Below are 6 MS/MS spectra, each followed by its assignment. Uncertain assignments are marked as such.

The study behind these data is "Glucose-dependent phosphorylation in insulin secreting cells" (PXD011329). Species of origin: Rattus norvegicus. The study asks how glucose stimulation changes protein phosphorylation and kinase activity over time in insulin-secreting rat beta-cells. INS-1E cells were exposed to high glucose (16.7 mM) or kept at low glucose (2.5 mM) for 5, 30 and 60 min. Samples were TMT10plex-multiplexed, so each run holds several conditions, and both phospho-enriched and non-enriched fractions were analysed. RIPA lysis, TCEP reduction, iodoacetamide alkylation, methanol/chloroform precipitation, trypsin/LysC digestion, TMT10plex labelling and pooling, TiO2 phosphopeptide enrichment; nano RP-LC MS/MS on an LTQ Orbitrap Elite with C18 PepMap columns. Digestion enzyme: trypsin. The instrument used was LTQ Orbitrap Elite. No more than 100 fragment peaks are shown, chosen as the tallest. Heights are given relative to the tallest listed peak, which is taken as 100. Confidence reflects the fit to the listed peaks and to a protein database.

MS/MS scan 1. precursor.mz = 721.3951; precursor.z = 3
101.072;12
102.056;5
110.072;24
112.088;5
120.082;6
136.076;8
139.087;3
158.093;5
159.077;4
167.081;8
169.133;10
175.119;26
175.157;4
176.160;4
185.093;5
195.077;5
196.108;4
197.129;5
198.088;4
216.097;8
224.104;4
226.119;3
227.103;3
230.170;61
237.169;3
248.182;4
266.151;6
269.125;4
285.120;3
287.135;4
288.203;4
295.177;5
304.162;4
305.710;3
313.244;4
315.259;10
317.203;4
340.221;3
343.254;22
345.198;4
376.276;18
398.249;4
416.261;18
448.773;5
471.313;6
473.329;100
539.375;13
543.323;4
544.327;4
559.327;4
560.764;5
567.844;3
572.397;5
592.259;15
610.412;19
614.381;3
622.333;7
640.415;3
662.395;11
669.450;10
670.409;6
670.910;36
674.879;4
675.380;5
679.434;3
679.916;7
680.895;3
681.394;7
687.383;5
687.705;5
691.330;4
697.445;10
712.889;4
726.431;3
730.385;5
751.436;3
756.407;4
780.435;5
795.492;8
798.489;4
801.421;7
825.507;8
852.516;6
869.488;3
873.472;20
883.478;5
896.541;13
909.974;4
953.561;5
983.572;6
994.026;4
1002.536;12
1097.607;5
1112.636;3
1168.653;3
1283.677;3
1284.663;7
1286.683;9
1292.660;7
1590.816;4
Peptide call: [TMT6plex]-LPVASQASQGTGS[Phospho]PVPK[TMT6plex]
Certainty: very strong
Mass error: +3.9 ppm
Species: Rattus norvegicus
Observed mass: 2161.163 Da
Fragment ions: 376.276 [y1], 473.329 [y2], 237.169 [y2^2], 572.397 [y3], 669.450 [y4], 343.254 [b1], 539.375 [b3], 610.412 [b4], 697.445 [b5], 825.507 [b6], 896.541 [b7], 983.572 [b8], 1168.653 [b10], 795.492 [y6-H3PO4], 398.249 [y6-H3PO4^2], 448.773 [y7-H3PO4^2], 953.561 [y8-H3PO4], 679.434 [b5-H2O], 315.259 [a1], 198.088 [internal GTG-H2O], 216.097 [internal GTG], 269.125 [internal ASQ-H2O], 287.135 [internal ASQ], 101.072 [imm. Q], 230.170 [cleaved tag]

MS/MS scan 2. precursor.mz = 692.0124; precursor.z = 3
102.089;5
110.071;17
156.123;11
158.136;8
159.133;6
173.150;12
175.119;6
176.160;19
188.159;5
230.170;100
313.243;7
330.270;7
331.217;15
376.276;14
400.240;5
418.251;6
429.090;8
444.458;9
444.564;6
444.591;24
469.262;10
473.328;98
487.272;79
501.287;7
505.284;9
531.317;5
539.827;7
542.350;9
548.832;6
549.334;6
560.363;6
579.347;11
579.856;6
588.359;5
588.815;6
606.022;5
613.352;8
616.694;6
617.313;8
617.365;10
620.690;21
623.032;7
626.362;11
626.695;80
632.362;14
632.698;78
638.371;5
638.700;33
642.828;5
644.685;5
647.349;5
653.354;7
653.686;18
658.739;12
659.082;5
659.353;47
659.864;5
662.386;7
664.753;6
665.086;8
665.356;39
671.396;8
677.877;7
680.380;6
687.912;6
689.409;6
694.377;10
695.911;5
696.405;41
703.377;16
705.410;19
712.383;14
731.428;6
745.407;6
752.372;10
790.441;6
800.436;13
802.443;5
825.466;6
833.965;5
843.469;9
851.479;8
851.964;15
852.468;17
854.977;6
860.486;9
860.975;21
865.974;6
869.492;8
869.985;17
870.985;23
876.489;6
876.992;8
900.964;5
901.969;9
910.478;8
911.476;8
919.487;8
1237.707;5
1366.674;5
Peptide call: [TMT6plex]-TSS[Phospho]PHK[TMT6plex]EES[Phospho]PK[TMT6plex]
Certainty: very strong
Mass error: +0.0 ppm
Species: Rattus norvegicus
Observed mass: 2073.015 Da
Fragment ions: 376.276 [y1], 473.328 [y2], 745.407 [y8^2], 331.217 [b1], 418.251 [b2], 588.815 [b6^2], 542.350 [y3-H3PO4], 671.396 [y4-H3PO4], 800.436 [y5-H3PO4], 579.347 [y6-H3PO4^2], 696.405 [y8-H3PO4^2], 400.240 [b2-H2O], 487.272 [b3-H3PO4], 539.827 [b6-H3PO4^2], 752.372 [b9-H3PO4^2], 659.353 [p-H3PO4^3], 110.071 [imm. H], 230.170 [cleaved tag]

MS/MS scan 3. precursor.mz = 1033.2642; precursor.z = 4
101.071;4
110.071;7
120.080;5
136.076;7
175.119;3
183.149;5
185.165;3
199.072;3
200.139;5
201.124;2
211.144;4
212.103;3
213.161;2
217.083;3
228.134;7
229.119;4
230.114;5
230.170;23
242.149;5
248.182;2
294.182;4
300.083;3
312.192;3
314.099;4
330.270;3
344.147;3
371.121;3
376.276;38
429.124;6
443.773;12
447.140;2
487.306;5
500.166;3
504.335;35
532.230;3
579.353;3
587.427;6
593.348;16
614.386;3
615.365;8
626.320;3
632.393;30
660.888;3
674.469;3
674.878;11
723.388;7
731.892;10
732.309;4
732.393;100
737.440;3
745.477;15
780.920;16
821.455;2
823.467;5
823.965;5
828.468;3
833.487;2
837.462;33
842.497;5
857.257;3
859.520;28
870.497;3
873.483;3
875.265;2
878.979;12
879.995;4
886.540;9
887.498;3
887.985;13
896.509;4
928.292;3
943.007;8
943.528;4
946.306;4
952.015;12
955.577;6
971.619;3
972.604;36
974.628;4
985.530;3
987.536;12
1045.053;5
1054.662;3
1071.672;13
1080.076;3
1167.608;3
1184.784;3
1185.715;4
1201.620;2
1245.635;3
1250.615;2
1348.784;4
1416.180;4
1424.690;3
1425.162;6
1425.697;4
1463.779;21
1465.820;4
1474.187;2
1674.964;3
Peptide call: [TMT6plex]-K[TMT6plex]SPDLGEYDPLTQADSDES[Phospho]EDDLVLNLQQK[TMT6plex]
Certainty: weak
Not ruled out: [TMT6plex]-K[TMT6plex]SPDLGEYDPLTQADS[Phospho]DESEDDLVLNLQQK[TMT6plex] (weak)
Species: Rattus norvegicus
Observed mass: 4129.028 Da
Fragment ions under the best match: 376.276 [y1], 504.335 [y2], 632.393 [y3], 745.477 [y4], 859.520 [y5], 972.604 [y6], 1071.672 [y7], 587.427 [b1], 886.540 [b4], 443.773 [b4^2], 593.348 [b7^2], 674.878 [b8^2], 1463.779 [b9], 732.393 [b9^2], 780.920 [b10^2], 837.462 [b11^2], 887.985 [b12^2], 952.015 [b13^2], 987.536 [b14^2], 1045.053 [b15^2], 487.306 [y2-NH3], 614.386 [y3-H2O], 615.365 [y3-NH3], 842.497 [y5-NH3], 955.577 [y6-NH3], 723.388 [b9-H2O^2], 878.979 [b12-H2O^2], 943.007 [b13-H2O^2], 183.149 [internal PL-CO], 185.165 [internal LV-CO], 200.139 [internal LN-CO], 201.124 [internal DL-CO], 211.144 [internal PL], 212.103 [internal TQ-H2O], 213.161 [internal LV], 228.134 [internal LN], 229.119 [internal DL], 230.114 [internal TQ], 242.149 [internal LQ], 294.182 [internal PLT-H2O], 312.192 [internal PLT], 344.147 [internal DDL], 447.140 [internal DSDE], 101.071 [imm. Q], 136.076 [imm. Y], 230.170 [cleaved tag]

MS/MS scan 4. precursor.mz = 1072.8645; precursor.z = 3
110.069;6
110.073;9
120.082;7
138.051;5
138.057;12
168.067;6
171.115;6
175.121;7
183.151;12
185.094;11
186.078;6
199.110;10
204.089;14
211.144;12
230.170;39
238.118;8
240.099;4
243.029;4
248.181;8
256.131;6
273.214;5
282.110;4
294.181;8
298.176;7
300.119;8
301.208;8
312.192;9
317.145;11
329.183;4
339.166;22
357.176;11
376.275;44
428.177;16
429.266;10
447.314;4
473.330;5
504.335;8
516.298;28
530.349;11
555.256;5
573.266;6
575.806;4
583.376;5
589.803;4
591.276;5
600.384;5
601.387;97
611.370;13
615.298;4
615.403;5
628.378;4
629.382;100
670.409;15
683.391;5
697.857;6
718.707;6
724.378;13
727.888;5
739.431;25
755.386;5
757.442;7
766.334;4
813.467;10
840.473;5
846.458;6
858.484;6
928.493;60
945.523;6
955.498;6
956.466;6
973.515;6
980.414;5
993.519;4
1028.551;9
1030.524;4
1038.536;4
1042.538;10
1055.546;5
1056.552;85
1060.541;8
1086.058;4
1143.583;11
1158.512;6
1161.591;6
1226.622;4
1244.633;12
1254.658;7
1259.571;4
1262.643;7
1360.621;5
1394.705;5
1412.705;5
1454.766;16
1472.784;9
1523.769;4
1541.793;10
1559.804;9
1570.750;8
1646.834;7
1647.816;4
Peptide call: [TMT6plex]-AQSLPSDQPTGTFSPLTTSDTSS[Phospho]PQK[TMT6plex]
Certainty: very strong
Mass error: +2.4 ppm
Species: Rattus norvegicus
Observed mass: 3215.572 Da
Fragment ions: 376.275 [y1], 504.335 [y2], 601.387 [y3], 956.466 [y6], 1259.571 [y9], 1360.621 [y10], 1570.750 [y12], 301.208 [b1], 429.266 [b2], 516.298 [b3], 629.382 [b4], 813.467 [b6], 928.493 [b7], 1056.552 [b8], 1254.658 [b10], 1646.834 [b14], 583.376 [y3-H2O], 670.409 [y4-H3PO4], 757.442 [y5-H3PO4], 858.484 [y6-H3PO4], 973.515 [y7-H3PO4], 1060.541 [y8-H3PO4], 1161.591 [y9-H3PO4], 1262.643 [y10-H3PO4], 1472.784 [y12-H3PO4], 611.370 [b4-H2O], 1038.536 [b8-H2O], 1394.705 [b12-H2O], 1541.793 [b13-H2O], 273.214 [a1], 1028.551 [a8], 171.115 [internal PT-CO], 183.151 [internal LP-CO], 185.094 [internal PS], 199.110 [internal PT], 211.144 [internal LP], 238.118 [internal PTG-H2O], 256.131 [internal PTG], 282.110 [internal PSD-H2O], 294.181 [internal PLT-H2O], 298.176 [internal SLP], 300.119 [internal PSD], 312.192 [internal PLT], 329.183 [internal QSL], 357.176 [internal PTGT], 428.177 [internal PSDQ], 591.276 [internal PTGTFS], 615.298 [internal PLTTSD], 120.082 [imm. F], 230.170 [cleaved tag]

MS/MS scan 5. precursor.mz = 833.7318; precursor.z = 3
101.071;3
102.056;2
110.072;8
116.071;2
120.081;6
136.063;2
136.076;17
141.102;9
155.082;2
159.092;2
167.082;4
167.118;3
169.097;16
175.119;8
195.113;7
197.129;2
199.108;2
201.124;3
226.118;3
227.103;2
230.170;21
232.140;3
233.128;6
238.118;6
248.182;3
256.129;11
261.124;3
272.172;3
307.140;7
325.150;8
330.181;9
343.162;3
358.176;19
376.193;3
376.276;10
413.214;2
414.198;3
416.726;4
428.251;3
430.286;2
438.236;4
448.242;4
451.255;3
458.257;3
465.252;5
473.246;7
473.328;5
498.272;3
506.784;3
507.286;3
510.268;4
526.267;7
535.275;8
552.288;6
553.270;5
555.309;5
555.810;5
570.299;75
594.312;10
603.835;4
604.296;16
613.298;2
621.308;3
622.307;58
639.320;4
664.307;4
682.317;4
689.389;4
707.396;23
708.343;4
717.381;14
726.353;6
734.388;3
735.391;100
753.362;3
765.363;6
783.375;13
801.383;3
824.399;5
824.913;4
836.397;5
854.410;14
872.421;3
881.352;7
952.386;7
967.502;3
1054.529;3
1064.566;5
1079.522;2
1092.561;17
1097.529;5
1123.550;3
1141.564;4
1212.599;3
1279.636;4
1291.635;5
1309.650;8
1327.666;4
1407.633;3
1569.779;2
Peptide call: [TMT6plex]-SMSSIPPYPASSLAGSS[Phospho]PPGSGR
Certainty: strong
Not ruled out: [TMT6plex]-SMSSIPPYPASSLAGS[Phospho]SPPGSGR (very weak)
Mass error: +0.8 ppm
Observed mass: 2498.174 Da
Fragment ions under the best match: 175.119 [y1], 232.140 [y2], 376.193 [y4], 473.246 [y5], 570.299 [y6], 881.352 [y9], 952.386 [y10], 1407.633 [y15], 448.242 [b2], 535.275 [b3], 622.307 [b4], 735.391 [b5], 1092.561 [b8], 552.288 [y6-H2O], 553.270 [y6-NH3], 639.320 [y7-H3PO4], 726.353 [y8-H3PO4], 783.375 [y9-H3PO4], 854.410 [y10-H3PO4], 967.502 [y11-H3PO4], 1054.529 [y12-H3PO4], 1141.564 [y13-H3PO4], 1212.599 [y14-H3PO4], 1309.650 [y15-H3PO4], 1569.779 [y17-H3PO4], 604.296 [b4-H2O], 717.381 [b5-H2O], 594.312 [a4], 707.396 [a5], 1064.566 [a8], 141.102 [internal PA-CO], 155.082 [internal PG], 167.118 [internal PP-CO], 169.097 [internal PA], 195.113 [internal PP], 201.124 [internal SI], 233.128 [internal PY-CO], 238.118 [internal PAS-H2O], 256.129 [internal PAS], 261.124 [internal PY], 343.162 [internal PASS], 358.176 [internal PPY], 526.267 [internal PPYPA], 613.298 [internal PPYPAS], 136.076 [imm. Y], 230.170 [cleaved tag]

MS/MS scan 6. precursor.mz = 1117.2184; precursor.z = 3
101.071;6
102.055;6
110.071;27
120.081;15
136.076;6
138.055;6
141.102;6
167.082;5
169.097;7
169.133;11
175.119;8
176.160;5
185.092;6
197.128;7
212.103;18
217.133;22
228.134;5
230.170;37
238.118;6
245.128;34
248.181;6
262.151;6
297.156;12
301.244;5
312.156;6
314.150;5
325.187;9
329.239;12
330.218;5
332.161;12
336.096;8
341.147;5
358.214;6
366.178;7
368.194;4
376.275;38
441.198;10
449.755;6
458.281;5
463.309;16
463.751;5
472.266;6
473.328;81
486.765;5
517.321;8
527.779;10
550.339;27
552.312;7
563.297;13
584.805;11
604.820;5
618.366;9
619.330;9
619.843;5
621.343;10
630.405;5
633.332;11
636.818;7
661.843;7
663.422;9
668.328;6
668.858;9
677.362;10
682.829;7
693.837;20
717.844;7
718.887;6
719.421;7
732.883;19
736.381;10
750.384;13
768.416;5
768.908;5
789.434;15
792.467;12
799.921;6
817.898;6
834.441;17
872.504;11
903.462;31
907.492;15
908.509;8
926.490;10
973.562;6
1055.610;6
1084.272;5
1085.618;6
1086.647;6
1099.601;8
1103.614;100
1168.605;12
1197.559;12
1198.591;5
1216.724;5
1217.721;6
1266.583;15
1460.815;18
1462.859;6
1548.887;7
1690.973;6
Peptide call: [TMT6plex]-VSTTTDS[Phospho]PVS[Phospho]PAQAASPFIPVDELSSK[TMT6plex]
Certainty: strong
Not ruled out: [TMT6plex]-VSTTTDS[Phospho]PVSPAQAAS[Phospho]PFIPVDELSSK[TMT6plex] (very weak)
Mass error: +4.4 ppm
Species: Rattus norvegicus
Observed mass: 3348.633 Da
Fragment ions under the best match: 376.275 [y1], 463.309 [y2], 550.339 [y3], 663.422 [y4], 792.467 [y5], 907.492 [y6], 1103.614 [y8], 552.312 [y8^2], 1460.815 [y11], 329.239 [b1], 517.321 [b3], 618.366 [b4], 719.421 [b5], 834.441 [b6], 1197.559 [b9], 903.462 [b7-H3PO4], 1266.583 [b10-H3PO4], 301.244 [a1], 297.156 [internal PAQ], 312.156 [internal PVD], 314.150 [internal SPF-H2O], 332.161 [internal SPF], 336.096 [internal S[Phospho]PA], 358.214 [internal PFI], 368.194 [internal PAQA], 441.198 [internal PVDE], 101.071 [imm. Q], 102.055 [imm. E], 120.081 [imm. F], 230.170 [cleaved tag]